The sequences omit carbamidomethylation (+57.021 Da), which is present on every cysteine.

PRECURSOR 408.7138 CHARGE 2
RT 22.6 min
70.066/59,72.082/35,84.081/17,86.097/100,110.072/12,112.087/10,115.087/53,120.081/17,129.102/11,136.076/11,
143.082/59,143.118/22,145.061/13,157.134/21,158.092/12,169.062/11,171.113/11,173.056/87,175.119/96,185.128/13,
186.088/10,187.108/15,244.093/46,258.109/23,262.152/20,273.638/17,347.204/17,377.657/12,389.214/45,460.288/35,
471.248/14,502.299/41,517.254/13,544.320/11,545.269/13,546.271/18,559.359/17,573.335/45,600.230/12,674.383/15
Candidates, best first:
1. DGAALVDR: 99%
Precursor mass error: -0.8 ppm; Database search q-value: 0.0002; Taxon: Frankia alni; Stretches of unproven order: D1-G2, V6-D7
Fragment assignments: y1 +R = 175.12, y3 +VD = 389.21, y4 +L = 502.30, y5 +A = 573.34, b2 +DG = 173.06, b3 +A = 244.09, y1-17 = 158.09, a2 = 145.06, internal-AL-28 = 157.13, internal-AL = 185.13, imm V = 72.08, imm L/I = 86.10, imm R-17 = 112.09
Looks chimeric with: AADVLTAR (2+), giving b2 = 143.08, b3 = 258.11, y3 = 347.20, y4 = 460.29, y5 = 559.36, y6 = 674.38

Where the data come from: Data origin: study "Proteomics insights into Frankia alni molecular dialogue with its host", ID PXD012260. The sample under study is from Frankia alni ACN14a. Sample details: strain: ACN14a. Enzyme used for proteolysis: trypsin. Instrument = Q Exactive.